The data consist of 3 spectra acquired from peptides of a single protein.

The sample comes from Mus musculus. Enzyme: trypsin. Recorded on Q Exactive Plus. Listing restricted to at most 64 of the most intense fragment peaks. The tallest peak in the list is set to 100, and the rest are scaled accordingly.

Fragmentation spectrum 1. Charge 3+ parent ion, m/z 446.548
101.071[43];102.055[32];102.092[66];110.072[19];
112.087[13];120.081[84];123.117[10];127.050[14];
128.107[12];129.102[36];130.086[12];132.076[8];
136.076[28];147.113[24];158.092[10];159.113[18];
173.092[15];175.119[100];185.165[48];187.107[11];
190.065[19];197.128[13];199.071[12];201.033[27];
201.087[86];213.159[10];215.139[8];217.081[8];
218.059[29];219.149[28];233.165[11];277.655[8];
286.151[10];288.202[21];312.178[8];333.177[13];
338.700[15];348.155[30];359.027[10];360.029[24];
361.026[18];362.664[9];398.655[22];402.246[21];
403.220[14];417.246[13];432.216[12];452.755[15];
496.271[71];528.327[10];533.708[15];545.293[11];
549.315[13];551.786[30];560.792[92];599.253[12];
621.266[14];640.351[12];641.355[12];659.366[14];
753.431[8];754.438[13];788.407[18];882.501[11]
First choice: GC[Carbamidomethyl]ESVEMTLRR
Match probability: 99%
Assignments:
175.119,y1
338.700,y5²⁺
403.220,y6²⁺
452.755,y7²⁺
496.271,y8²⁺
560.792,y9²⁺
218.059,b2
158.092,y1-NH3
528.327,y4-NH3
659.366,y5-NH3
788.407,y6-NH3
551.786,y9-H2O²⁺
190.065,a2
102.055,imm. E
112.087,imm. R-NH3

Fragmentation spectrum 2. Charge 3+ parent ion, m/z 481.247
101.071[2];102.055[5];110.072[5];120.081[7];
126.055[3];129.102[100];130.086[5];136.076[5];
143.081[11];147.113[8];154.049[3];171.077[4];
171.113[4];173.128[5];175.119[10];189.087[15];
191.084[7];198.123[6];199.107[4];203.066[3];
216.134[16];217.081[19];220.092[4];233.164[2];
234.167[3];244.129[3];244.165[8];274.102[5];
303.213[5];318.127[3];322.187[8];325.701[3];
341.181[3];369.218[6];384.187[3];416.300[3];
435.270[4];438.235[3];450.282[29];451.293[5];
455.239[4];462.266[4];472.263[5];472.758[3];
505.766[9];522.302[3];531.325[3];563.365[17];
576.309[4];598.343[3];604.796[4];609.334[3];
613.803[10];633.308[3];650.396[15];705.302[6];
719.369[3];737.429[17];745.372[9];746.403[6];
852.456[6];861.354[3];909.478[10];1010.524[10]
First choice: SKSETGDSSIFRK
Match probability: 99%
Assignments:
147.113,y1
303.213,y2
450.282,y3
563.365,y4
650.396,y5
325.701,y5²⁺
737.429,y6
369.218,y6²⁺
852.456,y7
909.478,y8
455.239,y8²⁺
1010.524,y9
505.766,y9²⁺
613.803,y11²⁺
216.134,b2
705.302,b7
129.102,y1-H2O
130.086,y1-NH3
604.796,y11-H2O²⁺
198.123,b2-H2O
199.107,b2-NH3
143.081,b3-H2O²⁺
861.354,b9-H2O
189.087,SE-CO internal
203.066,DS internal
217.081,SE internal
274.102,TGD internal
318.127,SET internal
102.055,imm. E
120.081,imm. F

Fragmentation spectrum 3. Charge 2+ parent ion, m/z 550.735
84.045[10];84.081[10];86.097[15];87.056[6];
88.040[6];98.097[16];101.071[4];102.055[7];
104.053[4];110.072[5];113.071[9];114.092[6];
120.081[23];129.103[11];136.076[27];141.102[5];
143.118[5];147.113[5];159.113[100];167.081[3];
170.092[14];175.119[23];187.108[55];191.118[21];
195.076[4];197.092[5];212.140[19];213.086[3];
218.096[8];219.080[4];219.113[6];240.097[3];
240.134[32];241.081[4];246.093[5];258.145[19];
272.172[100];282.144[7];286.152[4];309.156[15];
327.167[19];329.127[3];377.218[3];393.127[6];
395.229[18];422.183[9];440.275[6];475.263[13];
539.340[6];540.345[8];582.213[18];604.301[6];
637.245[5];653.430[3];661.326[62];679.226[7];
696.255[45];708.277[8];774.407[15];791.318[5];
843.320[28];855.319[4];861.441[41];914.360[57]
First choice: SVAFNC[Carbamidomethyl]SC[Carbamidomethyl]R
Match probability: 99%
Assignments:
175.119,y1
422.183,y3
582.213,y4
696.255,y5
843.320,y6
914.360,y7
187.108,b2
258.145,b3
679.226,y5-NH3
240.134,b3-H2O
159.113,a2
191.118,AF-CO internal
219.113,AF internal
87.056,imm. N
120.081,imm. F

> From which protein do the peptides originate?
Signal-induced proliferation-associated 1-like protein 1 (Sipa1l1, Q8C0T5).